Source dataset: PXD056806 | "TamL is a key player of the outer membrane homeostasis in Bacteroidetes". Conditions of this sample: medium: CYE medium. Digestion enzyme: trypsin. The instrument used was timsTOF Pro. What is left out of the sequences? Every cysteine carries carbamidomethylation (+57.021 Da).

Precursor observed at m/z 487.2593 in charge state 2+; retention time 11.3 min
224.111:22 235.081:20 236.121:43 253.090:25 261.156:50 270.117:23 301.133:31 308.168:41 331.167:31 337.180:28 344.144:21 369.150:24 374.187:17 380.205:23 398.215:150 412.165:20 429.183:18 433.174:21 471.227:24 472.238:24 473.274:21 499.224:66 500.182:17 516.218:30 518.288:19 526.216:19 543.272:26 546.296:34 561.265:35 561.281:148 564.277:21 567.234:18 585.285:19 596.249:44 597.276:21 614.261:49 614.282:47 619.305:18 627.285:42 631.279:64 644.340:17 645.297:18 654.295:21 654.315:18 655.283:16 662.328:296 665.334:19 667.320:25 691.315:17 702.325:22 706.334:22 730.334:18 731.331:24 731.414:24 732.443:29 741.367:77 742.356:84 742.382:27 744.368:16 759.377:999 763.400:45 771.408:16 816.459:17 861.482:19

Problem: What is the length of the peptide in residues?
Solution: 8 amino acid residues.

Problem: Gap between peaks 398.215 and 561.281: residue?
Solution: The gap equals 163.066 and corresponds to tyrosine (Y), which has a residue mass of 163.063.

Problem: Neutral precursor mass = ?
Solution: 972.504 Da, found by subtracting 1.00728 from the m/z and multiplying the difference by 2.

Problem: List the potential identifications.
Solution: TLPTYHNK (confidence 0.99)

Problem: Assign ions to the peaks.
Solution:
| m/z | ion |
|---|---|
| 261.156 | y2 |
| 380.205 | y3-H2O |
| 398.215 | y3 |
| 516.218 | internal TYHN |
| 543.272 | y4-H2O |
| 561.281 | y4 |
| 645.297 | y5-NH3 |
| 662.328 | y5 |
| 741.367 | y6-H2O |
| 742.356 | y6-NH3 |
| 759.377 | y6 |

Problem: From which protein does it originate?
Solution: Polysaccharide biosynthesis protein (BKM63_02995, A0A1J7CBR6), residues 592 to 599; it is shared, with other genes numbering 1.

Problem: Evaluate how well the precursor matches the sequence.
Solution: The calculated m/z comes out at 487.2587, for an error of +1.2 ppm.

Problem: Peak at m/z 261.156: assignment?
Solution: The signal at m/z 261.156 corresponds to y2, namely the last 2 residues (NK), charge 1+.